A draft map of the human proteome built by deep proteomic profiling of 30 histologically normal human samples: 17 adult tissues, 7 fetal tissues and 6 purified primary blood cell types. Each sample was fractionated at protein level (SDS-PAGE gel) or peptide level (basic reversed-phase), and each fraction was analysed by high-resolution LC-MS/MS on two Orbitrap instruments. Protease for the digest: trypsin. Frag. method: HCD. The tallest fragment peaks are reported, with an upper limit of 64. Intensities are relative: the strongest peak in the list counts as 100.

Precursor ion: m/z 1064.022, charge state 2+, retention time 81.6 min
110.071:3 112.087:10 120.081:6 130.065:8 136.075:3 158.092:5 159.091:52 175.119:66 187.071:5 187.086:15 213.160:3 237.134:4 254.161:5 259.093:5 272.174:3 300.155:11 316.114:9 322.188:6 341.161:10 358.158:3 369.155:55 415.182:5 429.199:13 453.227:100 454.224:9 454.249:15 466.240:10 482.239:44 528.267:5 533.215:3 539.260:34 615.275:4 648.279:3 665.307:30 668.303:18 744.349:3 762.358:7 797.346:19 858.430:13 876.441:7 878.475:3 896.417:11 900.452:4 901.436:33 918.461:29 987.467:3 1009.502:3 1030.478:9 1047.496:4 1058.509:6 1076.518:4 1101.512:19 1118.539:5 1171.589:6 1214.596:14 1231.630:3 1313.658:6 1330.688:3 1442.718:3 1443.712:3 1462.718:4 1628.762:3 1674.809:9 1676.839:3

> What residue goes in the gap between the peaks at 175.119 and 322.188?
The match is phenylalanine (F): gap 147.069, residue mass 147.068.

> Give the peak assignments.
175.12: y1, 322.19: y2, 453.23: y3, 665.31: y5, 918.46: y7, 1047.50: y8, 1118.54: y9, 1231.63: y10, 1330.69: y11, 369.16: b3, 482.24: b4, 539.26: b5, 668.30: b6, 797.35: b7, 896.42: b8, 1009.50: b9, 1462.72: b13, 1674.81: b15, 158.09: y1-NH3, 648.28: y5-NH3, 900.45: y7-H2O, 901.44: y7-NH3, 1030.48: y8-NH3, 1101.51: y9-NH3, 1214.60: y10-NH3, 1313.66: y11-NH3, 1442.72: y12-NH3, 1628.76: y14-NH3, 341.16: a3, 187.07: int. GE, 213.16: int. VL, 254.16: int. PR, 259.09: int. EE, 300.16: int. LGE, 316.11: int. GEE, 358.16: int. EEV, 415.18: int. GEEV, 429.20: int. LGEE, 466.24: int. PRPD, 744.35: int. PRPDMF, 112.09: imm R-NH3, 120.08: imm F, 159.09: imm W, 1443.71: y12-NH3 isotope

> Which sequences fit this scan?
{"[Gln->pyro-Glu]-QAWLGEEVLAEPRPDMFR": "almost certain"}

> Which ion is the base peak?
m/z 453.227: y3, the last 3 residues (MFR), charge 1+.